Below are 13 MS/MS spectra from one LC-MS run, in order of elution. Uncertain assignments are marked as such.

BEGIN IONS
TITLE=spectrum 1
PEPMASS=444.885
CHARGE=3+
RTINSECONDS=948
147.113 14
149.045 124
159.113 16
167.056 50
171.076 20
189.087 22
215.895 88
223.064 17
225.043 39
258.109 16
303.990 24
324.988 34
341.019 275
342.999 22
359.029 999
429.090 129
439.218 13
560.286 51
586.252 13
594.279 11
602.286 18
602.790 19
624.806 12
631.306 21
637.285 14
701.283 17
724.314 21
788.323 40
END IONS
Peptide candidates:
  AGGQVNHDLHER 60%
  ESKTREYYEK 15%
  another sequence or form 25%
Annotation for the leading candidate: y11^2+ (631.306), y10^2+ (602.790), y10-NH3^2+ (594.279)

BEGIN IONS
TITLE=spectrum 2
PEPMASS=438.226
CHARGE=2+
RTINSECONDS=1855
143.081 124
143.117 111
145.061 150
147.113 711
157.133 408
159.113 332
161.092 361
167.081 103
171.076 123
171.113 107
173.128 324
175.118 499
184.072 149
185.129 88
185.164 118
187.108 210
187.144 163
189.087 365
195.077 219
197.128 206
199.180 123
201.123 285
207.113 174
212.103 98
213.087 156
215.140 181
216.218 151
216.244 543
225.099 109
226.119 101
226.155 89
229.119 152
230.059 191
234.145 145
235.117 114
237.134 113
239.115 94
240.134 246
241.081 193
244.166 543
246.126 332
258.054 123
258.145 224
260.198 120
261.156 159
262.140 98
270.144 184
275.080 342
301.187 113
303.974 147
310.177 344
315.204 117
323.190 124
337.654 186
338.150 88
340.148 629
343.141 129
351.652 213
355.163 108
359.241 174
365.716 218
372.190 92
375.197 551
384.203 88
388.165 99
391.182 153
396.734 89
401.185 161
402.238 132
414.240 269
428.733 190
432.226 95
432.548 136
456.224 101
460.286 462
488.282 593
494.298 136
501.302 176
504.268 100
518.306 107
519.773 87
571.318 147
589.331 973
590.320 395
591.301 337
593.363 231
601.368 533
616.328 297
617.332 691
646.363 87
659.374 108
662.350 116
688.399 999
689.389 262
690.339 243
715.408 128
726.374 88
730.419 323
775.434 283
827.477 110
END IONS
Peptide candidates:
  C(+57.02)NLIAER 90%
Cleavages seen: 5 of 6; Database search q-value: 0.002; Order not fixed by the main ion series: A5-E6
Annotation: y4 (488.282), y3 (375.197), y5 (601.368), y1 (175.118), b2 (275.080), y6 (715.408), b2-NH3 (258.054), y5^2+ (301.187), b3 (388.165)
Further peaks fit a co-eluting peptide: GSLDVSAPK, 2+, precursor 437.24. Ions: b2 (145.061), y1 (147.113), y2 (244.166), b3 (258.145), y3 (315.204), y5 (501.302), y6 (616.328)

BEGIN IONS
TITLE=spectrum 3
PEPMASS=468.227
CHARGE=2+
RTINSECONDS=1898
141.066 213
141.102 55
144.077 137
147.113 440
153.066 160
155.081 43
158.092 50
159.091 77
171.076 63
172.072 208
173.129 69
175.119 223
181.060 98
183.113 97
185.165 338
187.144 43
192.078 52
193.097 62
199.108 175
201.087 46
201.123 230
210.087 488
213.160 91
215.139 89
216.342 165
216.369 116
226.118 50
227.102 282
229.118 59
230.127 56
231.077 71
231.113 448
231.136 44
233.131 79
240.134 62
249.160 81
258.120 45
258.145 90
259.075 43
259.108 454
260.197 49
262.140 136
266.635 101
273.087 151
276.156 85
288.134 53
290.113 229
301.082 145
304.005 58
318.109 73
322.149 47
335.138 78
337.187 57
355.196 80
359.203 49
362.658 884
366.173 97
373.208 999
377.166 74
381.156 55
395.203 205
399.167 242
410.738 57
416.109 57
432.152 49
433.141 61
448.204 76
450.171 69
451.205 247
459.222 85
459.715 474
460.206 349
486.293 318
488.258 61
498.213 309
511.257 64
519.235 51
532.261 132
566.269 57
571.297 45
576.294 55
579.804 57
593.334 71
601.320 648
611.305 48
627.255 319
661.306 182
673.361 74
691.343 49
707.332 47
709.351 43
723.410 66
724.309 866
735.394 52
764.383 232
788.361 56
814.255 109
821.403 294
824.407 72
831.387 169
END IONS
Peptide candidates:
  NGYDLPEK 99%
Cleavages seen: 7 of 7; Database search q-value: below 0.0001; Order not fixed by the main ion series: none
Annotation: y3 (373.208), y5 (601.320), precursor-NH3^2+ (459.715), y1 (147.113), y4 (486.293), y7 (821.403), y6 (764.383), b2 (172.072), a2 (144.077), y2-H2O (258.145), y2 (276.156), precursor-H2O^2+ (459.222), y3-H2O (355.196), b3 (335.138), b3-NH3 (318.109), b4-H2O (432.152)

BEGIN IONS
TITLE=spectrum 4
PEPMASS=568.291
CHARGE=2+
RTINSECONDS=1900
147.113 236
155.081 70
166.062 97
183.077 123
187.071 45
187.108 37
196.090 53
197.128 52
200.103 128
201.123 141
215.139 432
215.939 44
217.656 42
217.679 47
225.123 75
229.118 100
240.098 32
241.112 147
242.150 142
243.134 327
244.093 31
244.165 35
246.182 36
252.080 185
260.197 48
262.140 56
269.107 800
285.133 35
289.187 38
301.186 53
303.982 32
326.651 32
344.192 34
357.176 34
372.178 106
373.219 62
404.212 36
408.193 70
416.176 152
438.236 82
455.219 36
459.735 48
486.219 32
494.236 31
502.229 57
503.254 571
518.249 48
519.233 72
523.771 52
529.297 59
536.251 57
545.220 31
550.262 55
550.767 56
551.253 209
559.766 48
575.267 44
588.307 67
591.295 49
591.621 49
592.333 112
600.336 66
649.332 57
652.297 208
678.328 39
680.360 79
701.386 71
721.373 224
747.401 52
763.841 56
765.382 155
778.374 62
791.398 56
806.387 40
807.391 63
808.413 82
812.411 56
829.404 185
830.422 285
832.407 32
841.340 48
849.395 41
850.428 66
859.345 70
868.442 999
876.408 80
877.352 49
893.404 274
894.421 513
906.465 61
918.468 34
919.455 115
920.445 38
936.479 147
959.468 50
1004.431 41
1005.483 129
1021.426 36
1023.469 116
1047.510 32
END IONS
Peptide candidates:
  AQQQLESGFK 90%
Cleavages seen: 5 of 9; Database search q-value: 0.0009; Order not fixed by the main ion series: A1-Q2, L5-E6, S7-F9
Annotation: y1 (147.113), y8 (936.479), b2 (200.103), b2-NH3 (183.077), y8-NH3 (919.455), y4 (438.236), y7 (808.413), y6 (680.360), y7-NH3 (791.398), y9-H2O^2+ (523.771), y8-H2O^2+ (459.735), y8-H2O (918.468), y9-NH3 (1047.510)

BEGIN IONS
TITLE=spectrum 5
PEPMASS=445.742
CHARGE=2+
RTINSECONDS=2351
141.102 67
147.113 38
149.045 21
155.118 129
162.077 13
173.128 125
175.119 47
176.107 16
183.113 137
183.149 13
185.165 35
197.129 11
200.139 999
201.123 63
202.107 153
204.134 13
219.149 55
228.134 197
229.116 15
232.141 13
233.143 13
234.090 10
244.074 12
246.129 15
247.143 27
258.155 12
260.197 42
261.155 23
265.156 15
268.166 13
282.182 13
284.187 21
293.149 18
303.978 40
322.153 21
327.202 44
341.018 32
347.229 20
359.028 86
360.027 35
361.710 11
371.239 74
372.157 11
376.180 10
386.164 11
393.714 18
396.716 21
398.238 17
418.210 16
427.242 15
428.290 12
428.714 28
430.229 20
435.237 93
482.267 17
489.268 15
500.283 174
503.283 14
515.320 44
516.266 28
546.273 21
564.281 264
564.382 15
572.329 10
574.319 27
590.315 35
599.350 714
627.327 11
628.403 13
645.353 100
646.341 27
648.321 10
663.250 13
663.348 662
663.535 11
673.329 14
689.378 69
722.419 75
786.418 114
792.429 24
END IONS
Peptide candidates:
  NIVELM(+15.99)R 99%
Cleavages seen: 5 of 6; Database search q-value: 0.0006; Order not fixed by the main ion series: N1-I2
Annotation: a2 (200.139), y5-CH4SO (599.350), y5 (663.348), y4 (564.281), b2 (228.134), y4-CH4SO (500.283), y3 (435.237), y3-CH4SO (371.239), internal-VE-CO (201.123), y1 (175.119), b3 (327.202), y4-H2O (546.273), y2 (322.153), y3-NH3 (418.210), internal-VE (229.116), y2-CH4SO (258.155)
Further peaks fit a co-eluting peptide: VFAAGADIK, 2+, precursor 446.25. Ions: y1 (147.113), b2 (247.143), y2 (260.197), y5 (503.283), y6 (574.319), y7 (645.353), y8 (792.429)

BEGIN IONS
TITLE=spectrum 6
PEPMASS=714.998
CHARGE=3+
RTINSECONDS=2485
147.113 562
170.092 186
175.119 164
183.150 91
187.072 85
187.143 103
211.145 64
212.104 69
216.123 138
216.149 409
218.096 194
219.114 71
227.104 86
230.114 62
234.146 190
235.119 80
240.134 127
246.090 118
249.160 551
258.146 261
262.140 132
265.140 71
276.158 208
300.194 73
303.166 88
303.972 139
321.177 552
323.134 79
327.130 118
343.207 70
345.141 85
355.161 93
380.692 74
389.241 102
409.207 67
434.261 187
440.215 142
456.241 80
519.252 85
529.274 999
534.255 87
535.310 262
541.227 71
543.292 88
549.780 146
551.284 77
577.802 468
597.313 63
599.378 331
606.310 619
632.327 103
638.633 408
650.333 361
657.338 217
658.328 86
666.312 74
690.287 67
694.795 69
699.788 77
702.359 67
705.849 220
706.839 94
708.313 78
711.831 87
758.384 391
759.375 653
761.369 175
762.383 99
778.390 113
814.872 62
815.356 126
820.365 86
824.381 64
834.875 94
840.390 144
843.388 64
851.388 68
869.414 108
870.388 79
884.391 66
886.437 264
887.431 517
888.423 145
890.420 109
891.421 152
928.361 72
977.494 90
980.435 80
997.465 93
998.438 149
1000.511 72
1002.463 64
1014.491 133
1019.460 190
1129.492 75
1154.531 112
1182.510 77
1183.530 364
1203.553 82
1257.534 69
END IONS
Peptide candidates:
  ADGTLGPEQEMQQTQPQER 99%
Cleavages seen: 12 of 18; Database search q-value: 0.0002; Order not fixed by the main ion series: A1-D2, G3-T4, P7-Q9, P16-E18
Annotation: y4 (529.274), y6 (758.384), y7 (886.437), y5 (657.338), y1 (175.119), y15-NH3^2+ (891.421), b10 (998.438), b5-H2O (440.215), y8 (1014.491), b4-H2O (327.130), b9 (869.414), y14-NH3^2+ (834.875), y8-NH3 (997.465), internal-PEQ (355.161), b4 (345.141), b2 (187.072), b10-H2O (980.435), b11 (1129.492), y4^2+ (265.140), b12 (1257.534), b9-H2O (851.388), y14^2+ (843.388), y13^2+ (814.872)
Further peaks fit a co-eluting peptide: AFGPGLQGGSAGSPAR, 2+, precursor 715.36. Ions: b2 (219.114), y3 (343.207), b6 (543.292), y9 (759.375), y10 (887.431)

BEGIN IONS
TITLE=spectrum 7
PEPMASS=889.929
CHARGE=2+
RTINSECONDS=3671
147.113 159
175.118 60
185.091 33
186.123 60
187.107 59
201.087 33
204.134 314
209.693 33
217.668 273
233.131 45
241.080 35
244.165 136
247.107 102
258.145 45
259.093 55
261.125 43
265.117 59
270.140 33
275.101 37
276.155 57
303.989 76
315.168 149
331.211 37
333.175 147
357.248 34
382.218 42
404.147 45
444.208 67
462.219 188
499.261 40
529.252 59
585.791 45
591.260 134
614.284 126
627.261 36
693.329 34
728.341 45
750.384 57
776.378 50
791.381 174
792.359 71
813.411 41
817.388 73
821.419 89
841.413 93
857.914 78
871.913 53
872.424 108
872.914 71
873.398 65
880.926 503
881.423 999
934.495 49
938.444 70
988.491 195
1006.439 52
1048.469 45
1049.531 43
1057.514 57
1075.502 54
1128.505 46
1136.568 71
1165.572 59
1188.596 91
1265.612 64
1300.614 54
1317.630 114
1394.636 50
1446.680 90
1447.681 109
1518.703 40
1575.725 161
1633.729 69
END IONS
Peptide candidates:
  QVRDDNLFSLEEEGK 99%
Cleavages seen: 10 of 14; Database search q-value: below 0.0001; Order not fixed by the main ion series: Q1-D4, N6-L7
Annotation: precursor-NH3^2+ (881.423), precursor-H2O^2+ (880.926), y2 (204.134), b8 (988.491), y4 (462.219), y7 (791.381), b13 (1575.725), y1 (147.113), y3-H2O (315.168), y3 (333.175), y5 (591.260), b5 (614.284), b11 (1317.630), b12 isotope (1447.681), b7 (841.413), b10 (1188.596), b12 (1446.680), y14-NH3^2+ (817.388), y8 (938.444), y4-H2O (444.208), y2-H2O (186.123), b9-H2O^2+ (529.252), y2-NH3 (187.107), y10 (1165.572), b9-H2O (1057.514), internal-EE (259.093), b9 (1075.502), b11-NH3 (1300.614), b10-H2O^2+ (585.791), b4 (499.261), internal-EE-H2O (241.080)
Further peaks fit a co-eluting peptide: VDATEESDLAQQYGVR, 2+, precursor 890.92. Ions: y1 (175.118), y6 (750.384), y7 (821.419), y9 (1049.531), y10 (1136.568), y11 (1265.612)

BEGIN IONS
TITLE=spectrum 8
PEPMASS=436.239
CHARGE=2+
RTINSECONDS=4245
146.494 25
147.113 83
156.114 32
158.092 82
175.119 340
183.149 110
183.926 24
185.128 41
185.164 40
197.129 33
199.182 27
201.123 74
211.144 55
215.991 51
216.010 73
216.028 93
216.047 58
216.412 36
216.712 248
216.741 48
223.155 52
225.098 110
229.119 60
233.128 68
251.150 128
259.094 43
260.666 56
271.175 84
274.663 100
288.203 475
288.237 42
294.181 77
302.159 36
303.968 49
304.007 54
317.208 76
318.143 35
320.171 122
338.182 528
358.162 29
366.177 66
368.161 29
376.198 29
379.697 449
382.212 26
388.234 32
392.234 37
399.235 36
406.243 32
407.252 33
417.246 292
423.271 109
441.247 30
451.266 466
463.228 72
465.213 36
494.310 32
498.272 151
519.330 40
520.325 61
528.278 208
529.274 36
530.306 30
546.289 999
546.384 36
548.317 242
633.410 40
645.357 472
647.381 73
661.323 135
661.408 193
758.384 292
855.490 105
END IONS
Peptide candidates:
  IPYGFFK 99%
Cleavages seen: 6 of 6; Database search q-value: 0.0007; Order not fixed by the main ion series: none
Annotation: y6^2+ (379.697), y6 (758.384), y4 (498.272), a2 (183.149), y1 (147.113), y2 (294.181), b2 (211.144), y3 (441.247)
Further peaks fit a co-eluting peptide: ISHLPLVEELR, 3+, precursor 435.92. Ions: y1 (175.119), b2 (201.123), y2 (288.203), b3 (338.182), y3 (417.246), b4 (451.266), y4 (546.289), b5 (548.317), y5 (645.357), b6 (661.408), y7 (855.490)

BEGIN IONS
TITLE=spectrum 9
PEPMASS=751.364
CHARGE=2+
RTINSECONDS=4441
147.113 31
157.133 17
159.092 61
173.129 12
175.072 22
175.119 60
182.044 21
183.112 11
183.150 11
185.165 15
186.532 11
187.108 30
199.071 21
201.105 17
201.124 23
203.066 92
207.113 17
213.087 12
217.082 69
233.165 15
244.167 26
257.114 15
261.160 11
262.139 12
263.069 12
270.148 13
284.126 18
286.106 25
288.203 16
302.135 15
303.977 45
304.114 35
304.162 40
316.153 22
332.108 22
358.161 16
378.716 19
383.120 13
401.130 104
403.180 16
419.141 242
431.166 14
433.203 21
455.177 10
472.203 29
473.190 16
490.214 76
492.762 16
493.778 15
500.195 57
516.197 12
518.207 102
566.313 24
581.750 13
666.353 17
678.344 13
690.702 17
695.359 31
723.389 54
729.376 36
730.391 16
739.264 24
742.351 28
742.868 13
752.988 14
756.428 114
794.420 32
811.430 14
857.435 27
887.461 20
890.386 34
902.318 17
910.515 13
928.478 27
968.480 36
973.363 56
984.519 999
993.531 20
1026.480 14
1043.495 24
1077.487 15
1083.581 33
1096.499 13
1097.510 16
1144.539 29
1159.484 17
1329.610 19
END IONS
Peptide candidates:
  SDTDVPMPLIEER 99%
Cleavages seen: 9 of 12; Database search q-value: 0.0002; Order not fixed by the main ion series: S1-D2, P8-I10
Annotation: y8 (984.519), b4 (419.141), y6 (756.428), b4-H2O (401.130), b5 (518.207), b2 (203.066), a5 (490.214), internal-DT (217.082), y1 (175.119), b5-H2O (500.195), y2 (304.162), b3 (304.114), y9 (1083.581), precursor-H2O^2+ (742.351), b3-H2O (286.106), a2 (175.072), internal-TDV (316.153), internal-DTD (332.108), y3 (433.203), internal-DT-H2O (199.071), y7 (887.461), y6^2+ (378.716), y8^2+ (492.762)

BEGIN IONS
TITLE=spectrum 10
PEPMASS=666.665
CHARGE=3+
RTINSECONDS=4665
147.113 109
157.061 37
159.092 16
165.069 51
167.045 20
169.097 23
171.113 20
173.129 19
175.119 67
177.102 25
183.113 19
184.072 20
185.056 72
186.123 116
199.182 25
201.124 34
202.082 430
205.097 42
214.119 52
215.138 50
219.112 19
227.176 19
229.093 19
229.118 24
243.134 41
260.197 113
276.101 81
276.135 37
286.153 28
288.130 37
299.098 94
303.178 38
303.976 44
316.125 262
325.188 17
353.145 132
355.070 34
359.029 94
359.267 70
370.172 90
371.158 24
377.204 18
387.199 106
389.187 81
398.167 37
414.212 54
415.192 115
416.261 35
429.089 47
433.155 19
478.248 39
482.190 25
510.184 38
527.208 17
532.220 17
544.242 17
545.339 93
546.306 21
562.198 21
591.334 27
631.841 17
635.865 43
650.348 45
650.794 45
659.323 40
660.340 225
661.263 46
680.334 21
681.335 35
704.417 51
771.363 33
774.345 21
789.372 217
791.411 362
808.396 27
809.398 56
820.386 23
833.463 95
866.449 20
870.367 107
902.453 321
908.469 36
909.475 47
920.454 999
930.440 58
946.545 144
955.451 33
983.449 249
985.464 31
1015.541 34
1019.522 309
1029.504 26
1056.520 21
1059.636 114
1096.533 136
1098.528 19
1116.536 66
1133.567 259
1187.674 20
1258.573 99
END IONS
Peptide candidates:
  YIHPDDELILEDELQR 99%
Cleavages seen: 10 of 15; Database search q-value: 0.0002; Order not fixed by the main ion series: Y1-H3, P4-D6, D12-E13
Annotation: y7 (902.453), b8 (983.449), y5 (660.340), y6 (789.372), b9 (1096.533), b7 (870.367), y1 (175.119), b3 (414.212), y2 (303.178), y3 (416.261), y8 (1015.541), a8 (955.451), y6-H2O (771.363), y2-NH3 (286.153), b6^2+ (371.158)

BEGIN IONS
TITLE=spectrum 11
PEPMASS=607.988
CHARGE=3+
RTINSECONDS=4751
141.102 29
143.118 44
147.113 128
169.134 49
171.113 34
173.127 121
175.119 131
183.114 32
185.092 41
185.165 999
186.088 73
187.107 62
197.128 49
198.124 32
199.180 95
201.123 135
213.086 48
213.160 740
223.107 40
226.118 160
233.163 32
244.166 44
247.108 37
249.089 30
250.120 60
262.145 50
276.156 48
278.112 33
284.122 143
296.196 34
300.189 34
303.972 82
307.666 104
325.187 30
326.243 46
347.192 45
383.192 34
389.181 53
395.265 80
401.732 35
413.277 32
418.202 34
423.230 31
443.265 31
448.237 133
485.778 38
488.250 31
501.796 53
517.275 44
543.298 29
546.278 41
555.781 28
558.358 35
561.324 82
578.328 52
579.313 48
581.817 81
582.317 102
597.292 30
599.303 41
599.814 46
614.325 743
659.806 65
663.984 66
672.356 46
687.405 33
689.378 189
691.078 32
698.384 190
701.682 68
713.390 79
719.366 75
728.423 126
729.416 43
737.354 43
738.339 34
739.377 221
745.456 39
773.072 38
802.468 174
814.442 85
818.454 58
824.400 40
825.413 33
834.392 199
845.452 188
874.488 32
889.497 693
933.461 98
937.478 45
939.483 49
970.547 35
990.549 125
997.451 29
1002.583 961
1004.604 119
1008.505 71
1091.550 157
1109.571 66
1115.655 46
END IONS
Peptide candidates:
  VRDVLDFYTVPVQDR 99%
Cleavages seen: 8 of 14; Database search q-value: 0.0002; Order not fixed by the main ion series: V1-D6, Q13-D14
Annotation: y5 (614.325), b6 (698.384), b7 (845.452), b9-H2O (1091.550), y1 (175.119), y5^2+ (307.666), y7 (814.442), y6 (713.390), b8 (1008.505), b9 (1109.571), y4 (517.275), b9-H2O^2+ (546.278), y3 (418.202), b7^2+ (423.230), y5-NH3 (597.292)
Further peaks fit a co-eluting peptide: VIISLQLTAEK, 2+, precursor 607.87. Ions: y1 (147.113), b2 (213.160), y2 (276.156), b3 (326.243), y3 (347.192), b4 (413.277), y4 (448.237), y5 (561.324), y6 (689.378), y7 (802.468), y8 (889.497), y9 (1002.583)

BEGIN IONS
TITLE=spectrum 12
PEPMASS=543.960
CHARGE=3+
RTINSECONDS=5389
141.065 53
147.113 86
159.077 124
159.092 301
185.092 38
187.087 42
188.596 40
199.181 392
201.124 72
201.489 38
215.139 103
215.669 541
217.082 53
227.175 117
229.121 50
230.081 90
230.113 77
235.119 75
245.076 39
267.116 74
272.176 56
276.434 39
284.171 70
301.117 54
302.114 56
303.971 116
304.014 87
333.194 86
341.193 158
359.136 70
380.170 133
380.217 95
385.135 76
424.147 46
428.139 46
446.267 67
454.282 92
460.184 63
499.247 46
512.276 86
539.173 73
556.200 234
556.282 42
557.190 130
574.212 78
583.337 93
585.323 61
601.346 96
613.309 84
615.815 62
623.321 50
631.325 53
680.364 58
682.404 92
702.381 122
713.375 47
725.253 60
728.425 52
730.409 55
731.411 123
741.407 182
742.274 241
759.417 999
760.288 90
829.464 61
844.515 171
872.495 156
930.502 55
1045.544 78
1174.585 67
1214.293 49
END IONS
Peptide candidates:
  LLSAAEDTFVHIWK 99%
Cleavages seen: 11 of 13; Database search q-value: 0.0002; Order not fixed by the main ion series: S3-A4
Annotation: a2 (199.181), imm W (159.092), b2 (227.175), y4 (583.337), y5 (682.404), y2 (333.194), y1 (147.113), y8 (1045.544), internal-SAA (230.113), y3 (446.267), y9 (1174.585), b6 (585.323), y6 (829.464), y7 (930.502), y10^2+ (623.321)
Further peaks fit a co-eluting peptide: QGDTGDWIGTFLGHK, 3+, precursor 544.60. Ions: y2 (284.171), y3 (341.193), b6 (574.212), y5 (601.346), y7 (759.417), b7 (760.288), y8 (872.495)

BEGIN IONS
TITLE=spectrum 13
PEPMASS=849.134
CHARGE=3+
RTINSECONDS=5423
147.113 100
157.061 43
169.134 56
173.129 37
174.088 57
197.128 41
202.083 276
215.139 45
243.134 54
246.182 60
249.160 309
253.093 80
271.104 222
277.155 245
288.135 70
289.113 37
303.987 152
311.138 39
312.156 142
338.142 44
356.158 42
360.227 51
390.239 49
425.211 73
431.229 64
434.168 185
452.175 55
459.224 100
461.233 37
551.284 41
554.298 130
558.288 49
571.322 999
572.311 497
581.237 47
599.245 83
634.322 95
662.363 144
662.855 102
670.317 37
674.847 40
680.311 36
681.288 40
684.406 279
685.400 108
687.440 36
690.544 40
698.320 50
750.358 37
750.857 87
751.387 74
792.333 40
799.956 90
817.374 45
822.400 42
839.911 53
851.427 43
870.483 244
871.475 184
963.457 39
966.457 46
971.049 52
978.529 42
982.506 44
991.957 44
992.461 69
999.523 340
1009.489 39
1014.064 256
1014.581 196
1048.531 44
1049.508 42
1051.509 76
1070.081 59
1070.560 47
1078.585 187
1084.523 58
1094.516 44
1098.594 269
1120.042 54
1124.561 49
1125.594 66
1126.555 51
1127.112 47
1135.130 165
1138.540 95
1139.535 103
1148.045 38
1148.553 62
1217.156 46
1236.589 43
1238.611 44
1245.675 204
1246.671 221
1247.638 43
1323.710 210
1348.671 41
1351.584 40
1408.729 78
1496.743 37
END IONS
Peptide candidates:
  LYLESNNIIISERPTDVLQTVK 90%
Cleavages seen: 7 of 21; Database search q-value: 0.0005; Order not fixed by the main ion series: L1-Y2, S5-I8, I9-D16, V17-T20
Annotation: a2 (249.160), y18^2+ (1014.064), b2 (277.155), y19^2+ (1078.585), y20^2+ (1135.130), y1 (147.113), y14^2+ (799.956), y2 (246.182), y19-NH3^2+ (1070.081), b3 (390.239), b7-NH3 (817.374), y6 (687.440)
Further peaks fit a co-eluting peptide: NSSYFVEWIPNNVK, 2+, precursor 848.92. Ions: b2 (202.083), b3 (289.113), y3 (360.227), b4 (452.175), y5 (571.322), b5 (599.245), y6 (684.406), y7 (870.483), y8 (999.523), y9 (1098.594), y11 (1408.729)

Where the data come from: Organism(s): Bos taurus. The digest was prepared with trypsin. The measurements used Q Exactive as the mass spectrometer and HCD for fragmentation.